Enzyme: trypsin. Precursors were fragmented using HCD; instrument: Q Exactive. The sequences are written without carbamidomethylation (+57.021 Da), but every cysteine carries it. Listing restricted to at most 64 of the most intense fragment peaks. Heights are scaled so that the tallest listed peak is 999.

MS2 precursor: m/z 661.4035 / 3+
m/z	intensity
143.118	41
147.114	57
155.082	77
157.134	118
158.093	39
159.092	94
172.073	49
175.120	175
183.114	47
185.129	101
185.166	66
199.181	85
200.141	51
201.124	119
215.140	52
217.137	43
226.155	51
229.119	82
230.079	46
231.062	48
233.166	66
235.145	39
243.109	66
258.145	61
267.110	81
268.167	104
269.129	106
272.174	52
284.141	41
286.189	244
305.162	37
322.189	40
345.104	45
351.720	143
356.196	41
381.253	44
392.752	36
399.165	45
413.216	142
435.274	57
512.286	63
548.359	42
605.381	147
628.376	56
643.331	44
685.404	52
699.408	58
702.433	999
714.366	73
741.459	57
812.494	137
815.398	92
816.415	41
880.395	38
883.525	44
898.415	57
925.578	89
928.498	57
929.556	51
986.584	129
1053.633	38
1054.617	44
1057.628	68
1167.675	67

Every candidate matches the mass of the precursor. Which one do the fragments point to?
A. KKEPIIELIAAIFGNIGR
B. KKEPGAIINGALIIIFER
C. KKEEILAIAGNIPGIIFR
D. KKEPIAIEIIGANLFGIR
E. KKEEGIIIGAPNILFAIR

Select C (KKEEILAIAGNIPGIIFR).

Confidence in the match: 99%
Identified fragments:
175.120 → y1
322.189 → y2
435.274 → y3
548.359 → y4
605.381 → y5
702.433 → y6
351.720 → y6(2+)
929.556 → y8
986.584 → y9
1057.628 → y10
258.145 → b4(2+)
628.376 → b5
741.459 → b6
812.494 → b7
925.578 → b8
1053.633 → b10
1167.675 → b11
158.093 → y1-17
305.162 → y2-17
685.404 → y6-17
155.082 → int PG
157.134 → int LA-28
172.073 → int GN
185.129 → int LA
243.109 → int AGN
268.167 → int IPG
356.196 → int IAGN
381.253 → int IPGI